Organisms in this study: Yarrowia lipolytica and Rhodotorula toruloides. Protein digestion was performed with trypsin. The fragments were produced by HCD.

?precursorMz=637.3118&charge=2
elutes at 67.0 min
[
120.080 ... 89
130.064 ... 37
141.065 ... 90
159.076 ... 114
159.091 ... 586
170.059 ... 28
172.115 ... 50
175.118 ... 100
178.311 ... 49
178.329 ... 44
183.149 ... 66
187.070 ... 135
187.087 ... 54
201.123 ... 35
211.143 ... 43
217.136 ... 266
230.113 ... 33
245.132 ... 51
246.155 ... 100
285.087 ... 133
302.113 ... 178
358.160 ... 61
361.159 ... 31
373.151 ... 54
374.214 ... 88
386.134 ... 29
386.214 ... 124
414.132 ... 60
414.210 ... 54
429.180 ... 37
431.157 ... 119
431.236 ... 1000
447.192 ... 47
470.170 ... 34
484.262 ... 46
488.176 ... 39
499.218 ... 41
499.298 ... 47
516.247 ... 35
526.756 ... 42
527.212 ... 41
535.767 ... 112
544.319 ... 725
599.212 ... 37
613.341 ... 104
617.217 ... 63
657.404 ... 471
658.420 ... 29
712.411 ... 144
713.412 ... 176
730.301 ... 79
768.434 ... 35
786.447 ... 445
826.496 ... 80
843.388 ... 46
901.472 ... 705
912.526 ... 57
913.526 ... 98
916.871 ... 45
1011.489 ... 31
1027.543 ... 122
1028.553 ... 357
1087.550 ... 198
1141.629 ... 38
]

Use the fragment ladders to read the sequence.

The neutral mass of the precursor (m/z 637.3118, 2+) is 1272.609 Da.

Stepping through the y ions from the C-terminus, beginning from water plus a proton (19.018):
y1 175.118: +156.100 = R
y2 246.155: +71.037 = A
y3 374.214: +128.059 = Q
y4 431.236: +57.022 = G
y5 544.319: +113.083 = L/I
y6 657.404: +113.085 = L/I
y7 786.447: +129.043 = E
y8 901.472: +115.025 = D
y9 1087.550: +186.078 = W
From the final y ion to the full peptide (MH+): 186.07 = perhaps W, or A + D, or E + G (order unknown)

Series: b; read from: N-terminus; start: a proton (1.007):
b? 187.070: +186.063 = perhaps W, or A + D, or E + G (order unknown)
b? 373.151: +186.081 = W
b? 488.176: +115.025 = D
b? 617.217: +129.041 = E
b? 730.301: +113.084 = L/I
b? 843.388: +113.087 = L/I

Putting the steps together: [gap 186.063]WDELLGQAR. This is not a full sequence. Mass does not tell L from I, so L stands for either.

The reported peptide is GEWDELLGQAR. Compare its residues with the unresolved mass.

Gap 186.063 -> GE (186.064)
Its calculated mass is 1272.610 Da, and the precursor gives 1272.609.

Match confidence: 0.99
Fragment annotation: 431.236 -> y4+; 544.319 -> y5+; 901.472 -> y8+; 159.091 -> immonium W; 657.404 -> y6+; 786.447 -> y7+; 1087.550 -> y9+; 302.113 -> internal WD; 187.070 -> b2+; 431.157 -> internal EWD; 159.076 -> a2+; 535.767 -> y9-NH3++; 175.118 -> y1+; 246.155 -> y2+; 374.214 -> y3+; 730.301 -> b6+; 617.217 -> b5+; 358.160 -> internal DEL; 414.210 -> y4-NH3+; 373.151 -> b3+; 843.388 -> b7+; 488.176 -> b4+; 599.212 -> b5-H2O+; 768.434 -> y7-H2O+; 470.170 -> b4-H2O+
Apparently also in the isolation window: MLDSLVNLPNR (2+), giving 245.132 -> b2+; 386.214 -> y3+; 447.192 -> b4+; 499.298 -> y4+; 613.341 -> y5+; 712.411 -> y6+; 912.526 -> y8+